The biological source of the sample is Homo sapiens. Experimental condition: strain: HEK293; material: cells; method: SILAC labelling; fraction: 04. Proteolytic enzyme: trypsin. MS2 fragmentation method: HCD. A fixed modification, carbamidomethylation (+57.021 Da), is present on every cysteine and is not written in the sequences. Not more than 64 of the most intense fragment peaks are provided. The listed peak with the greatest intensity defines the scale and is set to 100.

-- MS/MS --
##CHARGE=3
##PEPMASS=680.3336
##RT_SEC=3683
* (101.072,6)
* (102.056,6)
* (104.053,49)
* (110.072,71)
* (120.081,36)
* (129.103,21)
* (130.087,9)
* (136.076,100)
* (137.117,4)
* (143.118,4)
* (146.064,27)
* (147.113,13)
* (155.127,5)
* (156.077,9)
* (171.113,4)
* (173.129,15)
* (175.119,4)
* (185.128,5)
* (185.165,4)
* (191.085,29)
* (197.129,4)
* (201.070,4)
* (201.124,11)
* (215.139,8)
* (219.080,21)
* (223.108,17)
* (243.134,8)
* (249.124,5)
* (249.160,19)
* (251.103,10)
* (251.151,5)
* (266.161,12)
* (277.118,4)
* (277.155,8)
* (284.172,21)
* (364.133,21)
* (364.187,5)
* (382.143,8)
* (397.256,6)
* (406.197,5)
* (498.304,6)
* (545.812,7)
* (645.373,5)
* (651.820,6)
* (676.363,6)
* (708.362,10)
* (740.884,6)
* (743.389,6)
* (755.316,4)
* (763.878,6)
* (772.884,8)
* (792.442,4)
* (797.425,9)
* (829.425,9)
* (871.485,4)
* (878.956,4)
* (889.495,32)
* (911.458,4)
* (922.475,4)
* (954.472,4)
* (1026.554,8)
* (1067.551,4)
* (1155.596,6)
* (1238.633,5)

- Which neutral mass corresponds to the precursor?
  2037.979 Da, from (m/z − 1.00728) × 3.

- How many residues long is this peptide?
  Its length is 16 residues.

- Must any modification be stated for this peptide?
  Yes, oxidation on M7.

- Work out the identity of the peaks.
  y1+ +K 147.113, y2+ +H 284.172, y3+ +L 397.256, y4+ +T 498.304, y5+ +F 645.373, y6+ +F 792.442, y7+ +P 889.495, y8+ +H 1026.554, y9+ +E 1155.596, y10++ +M[Oxidation] 651.820, y11++ +L 708.362, y12++ +E 772.884, y13++ +L 829.425, y15++ +SY 954.472, b2+ +MS 219.080, b3+ +Y 382.143, y1-H2O+ 129.103, y1-NH3+ 130.087, y2-H2O+ 266.161, y7-H2O+ 871.485, y10-CH4SO+ 1238.633, y11-CH4SO++ 676.363, y12-CH4SO++ 740.884, y12-H2O++ 763.878, y13-CH4SO++ 797.425, y15-CH4SO++ 922.475, b2-H2O+ 201.070, b3-H2O+ 364.133, a2+ 191.085, int(TL-H2O) 197.129, int(TL) 215.139, int(SY-CO) 223.108, int(LE) 243.134, int(FT) 249.124, int(YL-CO) 249.160, int(SY) 251.103, int(LH) 251.151, int(YL) 277.155, int(SYL) 364.187, int(YLE) 406.197, int(PFFTLH) 743.389, immonium E 102.056, immonium M 104.053, immonium H 110.072, immonium F 120.081, immonium Y 136.076

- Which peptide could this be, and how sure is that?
  MSYLELM[Oxidation]EHPFFTLHK
Confidence: very high

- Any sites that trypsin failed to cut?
  The peptide contains none.

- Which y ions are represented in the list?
  y1, y2, y3, y4, y5, y6, y7, y8, y9, y10, y11, y12, y13 and y15.